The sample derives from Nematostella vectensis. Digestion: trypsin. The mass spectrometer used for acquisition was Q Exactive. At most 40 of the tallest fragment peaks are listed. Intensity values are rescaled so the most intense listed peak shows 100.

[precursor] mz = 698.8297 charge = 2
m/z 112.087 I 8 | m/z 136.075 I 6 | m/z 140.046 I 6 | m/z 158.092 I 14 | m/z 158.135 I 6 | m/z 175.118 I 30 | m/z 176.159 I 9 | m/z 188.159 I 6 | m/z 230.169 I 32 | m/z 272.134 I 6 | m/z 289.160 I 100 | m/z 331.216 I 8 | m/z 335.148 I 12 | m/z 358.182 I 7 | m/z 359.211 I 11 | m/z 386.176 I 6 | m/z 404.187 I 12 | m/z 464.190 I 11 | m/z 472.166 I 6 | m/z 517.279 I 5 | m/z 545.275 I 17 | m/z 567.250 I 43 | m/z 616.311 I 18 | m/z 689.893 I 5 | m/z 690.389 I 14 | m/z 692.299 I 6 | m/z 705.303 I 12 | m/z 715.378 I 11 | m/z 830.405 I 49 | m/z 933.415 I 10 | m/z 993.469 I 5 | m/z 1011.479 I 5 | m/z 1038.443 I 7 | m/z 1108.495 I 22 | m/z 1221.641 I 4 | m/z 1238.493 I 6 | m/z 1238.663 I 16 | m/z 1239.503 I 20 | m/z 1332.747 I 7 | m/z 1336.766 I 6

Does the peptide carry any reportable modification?
Yes, specifically a TMT 6/10/11-plex tag on the N-terminus and deamidation on N8.

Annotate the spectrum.
289.160  y3
830.405  b6
567.250  y5
230.169  tag ion
175.118  y1
1108.495  b8
616.311  b4
545.275  b3
158.092  y1-NH3
404.187  y4
359.211  b1
715.378  b5
112.087  immonium R-NH3
331.216  a1
1038.443  y10
136.075  immonium Y
272.134  y3-NH3
386.176  y4-H2O
993.469  b7
517.279  a3

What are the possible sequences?
- [TMT6plex]-EGEAVDYN[Deamidated]GGR	secure, 99%

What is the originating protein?
Protein disulfide-isomerase (NEMVEDRAFT_v1g118540, A7SHH5), residues 446 to 456.